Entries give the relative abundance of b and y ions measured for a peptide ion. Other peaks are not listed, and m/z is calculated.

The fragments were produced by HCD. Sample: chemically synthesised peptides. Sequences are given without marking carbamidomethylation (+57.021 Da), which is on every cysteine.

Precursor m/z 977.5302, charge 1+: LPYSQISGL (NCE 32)
189.123	4	y2
211.144	29	b2
276.155	6	y3
374.207	23	b3
389.239	7	y4
461.239	22	b4
517.298	6	y5
589.298	100	b5
604.330	5	y6
702.382	36	b6
789.414	8	b7
846.436	9	b8
864.446	25	y8

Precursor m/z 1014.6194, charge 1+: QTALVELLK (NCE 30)
147.113	21	y1
230.114	42	b2
260.197	19	y2
301.151	69	b3
373.281	35	y3
414.235	90	b4
502.324	100	y4
513.303	35	b5
601.392	61	y5
642.346	76	b6
714.476	20	y6
755.430	61	b7
785.513	18	y7
868.514	20	b8

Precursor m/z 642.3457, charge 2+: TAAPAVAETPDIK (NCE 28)
147.113	4	y1
173.092	38	b2
244.129	19	b3
260.197	16	y2
341.182	2	b4
412.219	3	b5
472.277	9	y4
511.287	4	b6
520.785	100	y10++
556.303	20	y11++
573.324	6	y5
702.367	7	y6
773.404	22	y7
872.472	13	y8
943.509	7	y9
1040.562	21	y10
1111.599	3	y11

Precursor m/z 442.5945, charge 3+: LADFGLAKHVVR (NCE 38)
175.119	47	y1
185.128	25	b2
255.661	16	y4++
274.187	17	y2
300.155	8	b3
319.708	8	y5++
355.227	18	y6++
373.256	35	y3
411.769	9	y7++
440.280	35	y8++
477.264	1	b9++
504.245	5	b5
510.315	100	y4
513.814	27	y9++
571.327	12	y10++
606.846	7	y11++
638.410	61	y5
709.447	93	y6
822.531	18	y7
879.552	57	y8
1026.621	9	y9

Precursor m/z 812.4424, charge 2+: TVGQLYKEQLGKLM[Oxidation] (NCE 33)
166.053	100	y1
201.123	36	b2
258.145	5	b3
279.137	35	y2
386.203	19	b4
407.232	10	y3
464.254	27	y4
481.771	3	y8++
499.287	13	b5
563.302	5	y9++
577.338	11	y5
619.844	4	y10++
662.351	8	b6
673.377	2	b12++
683.874	2	y11++
705.396	4	y6
712.384	20	y12++
729.919	15	b13++
761.919	3	y13++
790.446	3	b7
834.439	10	y7
919.488	6	b8
962.534	14	y8
1047.547	8	b9
1125.597	19	y9
1160.631	6	b10
1217.652	5	b11
1238.681	9	y10
1345.747	3	b12
1423.761	7	y12

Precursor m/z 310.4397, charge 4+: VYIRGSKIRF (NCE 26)
166.086	1	y1
218.139	1	y3++
282.187	1	y4++
322.187	7	y2
326.207	22	y8+++
380.561	100	y9+++
432.264	17	y7++
435.271	20	y3
488.806	49	y8++
563.366	2	y4
707.420	2	y6